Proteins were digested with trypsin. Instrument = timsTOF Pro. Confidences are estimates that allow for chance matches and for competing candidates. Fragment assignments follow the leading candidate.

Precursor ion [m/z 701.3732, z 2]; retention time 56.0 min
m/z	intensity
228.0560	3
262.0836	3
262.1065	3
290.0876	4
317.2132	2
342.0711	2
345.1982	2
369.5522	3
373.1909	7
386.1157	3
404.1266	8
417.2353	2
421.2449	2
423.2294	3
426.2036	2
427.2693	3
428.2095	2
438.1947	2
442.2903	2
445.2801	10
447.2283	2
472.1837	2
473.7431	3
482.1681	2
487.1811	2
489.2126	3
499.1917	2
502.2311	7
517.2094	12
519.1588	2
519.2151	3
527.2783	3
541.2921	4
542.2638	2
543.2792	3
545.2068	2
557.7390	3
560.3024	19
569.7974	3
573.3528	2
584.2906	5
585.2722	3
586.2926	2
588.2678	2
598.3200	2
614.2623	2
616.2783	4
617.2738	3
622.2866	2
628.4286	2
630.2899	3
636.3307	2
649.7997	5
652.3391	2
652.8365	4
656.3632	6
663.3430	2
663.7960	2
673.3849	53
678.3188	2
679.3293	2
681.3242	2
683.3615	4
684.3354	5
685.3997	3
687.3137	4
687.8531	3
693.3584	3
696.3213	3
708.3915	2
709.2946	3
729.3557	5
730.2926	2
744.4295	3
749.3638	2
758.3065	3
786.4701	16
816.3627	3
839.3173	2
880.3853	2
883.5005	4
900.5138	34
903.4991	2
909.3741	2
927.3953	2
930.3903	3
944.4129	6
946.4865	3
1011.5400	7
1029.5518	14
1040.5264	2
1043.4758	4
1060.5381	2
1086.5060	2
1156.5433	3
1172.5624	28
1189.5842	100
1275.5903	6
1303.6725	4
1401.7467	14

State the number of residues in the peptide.
Residues: 12.

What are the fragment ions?
  317.2132 y3
  445.2801 y4
  560.3024 y5
  673.3849 y6
  786.4701 y7
  900.5138 y8
  1029.5518 y9
  1189.5842 y10
  373.1909 b3
  502.2311 b4
  616.2783 b5
  729.3557 b6
  543.2792 y5-NH3
  656.3632 y6-NH3
  1011.5400 y9-H2O
  1172.5624 y10-NH3
  586.2926 y10-H2O++
  345.1982 a3
  428.2095 IDQA internal
  517.2094 IC[+57.0215]EN internal

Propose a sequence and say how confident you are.
VIC[+57.0215]ENIIDQAVK
Chance of being right: 0.99
Other contenders: none in contention

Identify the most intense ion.
m/z 1189.5842 is y10: the last 10 residues (CENIIDQAVK), charge 1+.

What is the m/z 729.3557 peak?
What appears at m/z 729.3557 is b6, namely the first 6 residues (VICENI), charge 1+.

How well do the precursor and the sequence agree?
The computed m/z is 701.3740; the error is therefore -1.1 ppm.